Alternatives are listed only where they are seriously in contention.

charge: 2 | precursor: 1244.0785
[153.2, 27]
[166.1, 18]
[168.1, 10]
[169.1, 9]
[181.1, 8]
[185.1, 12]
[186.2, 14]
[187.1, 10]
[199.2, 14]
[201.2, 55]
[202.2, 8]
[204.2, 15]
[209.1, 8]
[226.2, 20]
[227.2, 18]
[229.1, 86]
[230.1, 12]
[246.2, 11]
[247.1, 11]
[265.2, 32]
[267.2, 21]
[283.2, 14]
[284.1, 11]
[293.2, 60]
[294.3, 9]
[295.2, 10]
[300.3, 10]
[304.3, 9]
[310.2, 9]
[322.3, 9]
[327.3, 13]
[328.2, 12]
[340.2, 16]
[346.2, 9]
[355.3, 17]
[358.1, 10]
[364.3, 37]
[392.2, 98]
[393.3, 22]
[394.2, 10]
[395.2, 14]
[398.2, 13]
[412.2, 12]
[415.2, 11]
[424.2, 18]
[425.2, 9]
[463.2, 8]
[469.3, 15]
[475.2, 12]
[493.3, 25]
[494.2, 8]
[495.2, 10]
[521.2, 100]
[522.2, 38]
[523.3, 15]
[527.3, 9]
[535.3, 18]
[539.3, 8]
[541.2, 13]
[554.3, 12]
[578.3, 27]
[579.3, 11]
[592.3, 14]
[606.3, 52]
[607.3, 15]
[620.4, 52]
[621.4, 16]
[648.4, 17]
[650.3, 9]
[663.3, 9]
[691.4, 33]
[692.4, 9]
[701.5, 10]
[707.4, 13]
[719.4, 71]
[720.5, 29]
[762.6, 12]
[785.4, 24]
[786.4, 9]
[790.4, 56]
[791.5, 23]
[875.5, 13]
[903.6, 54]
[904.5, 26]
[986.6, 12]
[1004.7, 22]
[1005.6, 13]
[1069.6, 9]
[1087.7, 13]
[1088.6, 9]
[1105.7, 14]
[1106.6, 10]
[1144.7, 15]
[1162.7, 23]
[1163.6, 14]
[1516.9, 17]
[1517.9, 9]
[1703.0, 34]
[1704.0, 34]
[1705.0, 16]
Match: APNDAHIALTTGPQEGEPMYEVF
Assignment confidence: 99%
Mods: none
Precursor mass error: +0.0 ppm
Backbone bonds with an ion: 15 of 22
Protein match: Uncharacterized protein LOC412543 isoform X1 (412543, A0A7M7R7L3)
Protein positions: 29-51
Observed mass: 2486.142 Da
Residues the ladder does not order: A1-P2, P13-E15, G16-E17, P18-Y20, E21-V22
Identified fragments: y1 166.1, b2 169.1, y2 or b3-18 265.2, b3 283.2, y3 394.2, b4 398.2, b5 469.3, y4-18 539.3, a6 578.3, b6 606.3, b6 13C 607.3, a7 691.4, b7-18 701.5, b7 719.4, b7 13C 720.5, y6 785.4, y6 13C 786.4, b8 790.4, b8 13C 791.5, a9 875.5, b9 903.6, b9 13C 904.5, b10-18 986.6, b10 1004.7, b10 13C 1005.6, b11-18 1087.7, b11 1105.7, b11 13C 1106.6, b12-18 1144.7, b12 1162.7, b12 13C 1163.6, b15 1516.9, b15 13C 1517.9, b17 1703.0, b17 13C 1704.0

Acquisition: The sample comes from Apis mellifera. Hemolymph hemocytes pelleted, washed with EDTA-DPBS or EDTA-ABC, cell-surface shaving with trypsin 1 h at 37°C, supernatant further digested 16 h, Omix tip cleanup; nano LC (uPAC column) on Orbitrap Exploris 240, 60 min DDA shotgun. Recorded for this sample: material: hemocytes; extract: cell-surface tryptic shaving peptides. Proteolysis was carried out with trypsin. Instrument and fragmentation method: Orbitrap Exploris 240, HCD. MS2 resolution: low (0.5 m/z tolerance).